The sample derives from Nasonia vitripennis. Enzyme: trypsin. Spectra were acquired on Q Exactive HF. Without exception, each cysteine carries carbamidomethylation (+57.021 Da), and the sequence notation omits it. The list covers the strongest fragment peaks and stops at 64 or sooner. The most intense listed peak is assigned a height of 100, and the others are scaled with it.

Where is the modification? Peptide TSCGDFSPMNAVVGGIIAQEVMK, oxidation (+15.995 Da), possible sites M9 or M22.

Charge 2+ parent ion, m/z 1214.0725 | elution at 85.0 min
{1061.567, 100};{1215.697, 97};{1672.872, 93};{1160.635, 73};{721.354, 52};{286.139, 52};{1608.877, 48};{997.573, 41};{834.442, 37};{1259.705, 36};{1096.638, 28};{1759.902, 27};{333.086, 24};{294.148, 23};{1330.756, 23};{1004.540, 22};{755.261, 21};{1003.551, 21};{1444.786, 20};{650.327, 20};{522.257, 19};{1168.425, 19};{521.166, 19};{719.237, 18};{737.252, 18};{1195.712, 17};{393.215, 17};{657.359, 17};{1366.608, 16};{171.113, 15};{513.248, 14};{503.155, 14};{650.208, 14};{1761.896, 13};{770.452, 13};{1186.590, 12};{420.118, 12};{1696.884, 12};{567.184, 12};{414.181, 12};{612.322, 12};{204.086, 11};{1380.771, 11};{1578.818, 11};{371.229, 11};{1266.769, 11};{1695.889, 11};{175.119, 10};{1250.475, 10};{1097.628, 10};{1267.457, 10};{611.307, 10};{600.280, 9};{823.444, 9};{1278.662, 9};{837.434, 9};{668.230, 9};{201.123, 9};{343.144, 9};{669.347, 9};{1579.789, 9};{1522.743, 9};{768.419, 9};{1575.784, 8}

y6 at 721.354, y10 at 1061.567 and y11 at 1160.635 can be matched with the modification on M22, but not with it on M9. The modification resides on M22; written in full, TSCGDFSPMNAVVGGIIAQEVM[Oxidation]K.

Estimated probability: 99%
Ions assigned: AV internal at 171.113 | y2 at 294.148 | CGD internal at 333.086 | PMN internal at 343.144 | y3 at 393.215 | PMNA internal at 414.181 | SCGD internal at 420.118 | b5-H2O at 503.155 | PMNAV internal at 513.248 | b5 at 521.166 | y4 at 522.257 | y5 at 650.327 | y13-NH3++ at 657.359 | b6 at 668.230 | y6 at 721.354 | b7-H2O at 737.252 | b7 at 755.261 | y7 at 834.442 | y10-CH4SO at 997.573 | y9 at 1004.540 | y10 at 1061.567 | y11-CH4SO at 1096.638 | y11 at 1160.635 | b11 at 1168.425 | b12-NH3 at 1250.475 | y12 at 1259.705 | y13 at 1330.756 | y14 at 1444.786 | y16-CH4SO at 1608.877 | y16 at 1672.872 | y17 at 1759.902